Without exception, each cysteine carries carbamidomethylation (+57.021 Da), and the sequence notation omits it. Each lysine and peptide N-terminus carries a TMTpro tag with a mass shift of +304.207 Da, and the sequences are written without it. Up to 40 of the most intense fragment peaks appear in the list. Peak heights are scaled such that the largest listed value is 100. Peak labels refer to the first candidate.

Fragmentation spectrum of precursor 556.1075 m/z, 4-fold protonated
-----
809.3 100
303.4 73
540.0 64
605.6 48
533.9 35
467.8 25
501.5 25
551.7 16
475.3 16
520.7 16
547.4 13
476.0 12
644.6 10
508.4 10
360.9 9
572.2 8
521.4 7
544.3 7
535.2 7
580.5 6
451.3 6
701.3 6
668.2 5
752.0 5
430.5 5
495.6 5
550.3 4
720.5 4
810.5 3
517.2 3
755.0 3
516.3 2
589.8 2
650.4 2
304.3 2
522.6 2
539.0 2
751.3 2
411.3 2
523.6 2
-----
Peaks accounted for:
451.3 → y1
508.4 → y2
605.6 → y3
303.4 → y3^2
720.5 → y4
360.9 → y4^2
467.8 → y6^2
475.3 → b3^2
644.6 → b6^2
809.3 → b9^2
551.7 → precursor-18^4
Proposed peptide: VLKPIQLTDPGK (firm, 99%)
Chemical formula: C84[13C]21H180N18[15N]6O26 | Calculated mass: 2220.4027 Da | Precursor mass error: -0.8 ppm | Bonds covered: 6 of 11 | From protein: RNA 3'-terminal phosphate cyclase-like protein (RCL1, Q9Y2P8) | Taxon: Homo sapiens | Precursor neutral mass: 2220.401 Da | Order taken from the database: V1-K3, P4-Q6, L7-T8

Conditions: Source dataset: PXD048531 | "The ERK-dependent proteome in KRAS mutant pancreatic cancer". The sample material stems from Homo sapiens. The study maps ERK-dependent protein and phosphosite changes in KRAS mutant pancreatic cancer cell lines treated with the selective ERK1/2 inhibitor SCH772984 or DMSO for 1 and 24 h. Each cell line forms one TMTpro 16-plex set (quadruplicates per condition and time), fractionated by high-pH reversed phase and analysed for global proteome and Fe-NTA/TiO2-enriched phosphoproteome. Urea lysis, reduction/alkylation, LysC/trypsin digestion, TMTpro 16-plex labelling, high-pH RP fractionation (24 proteome fractions; Fe-NTA then TiO2 phosphoenrichment), nanoLC C18 120 min on Orbitrap Fusion Lumos, SPS-MS3 for proteome, HCD MS2 for phosphoproteome. Sample conditions: material: cultured cells; health: pancreatic ductal adenocarcinoma (KRAS mutant); extract: total peptides (global proteome); multiplexed conditions: SCH772984 1 uM vs vehicle (DMSO), 1 h and 24 h; fraction: 8. Protein cleavage by trypsin. The instrument was Orbitrap Fusion Lumos, and the fragmentation method was CID. Fragment tolerance: 0.5 m/z.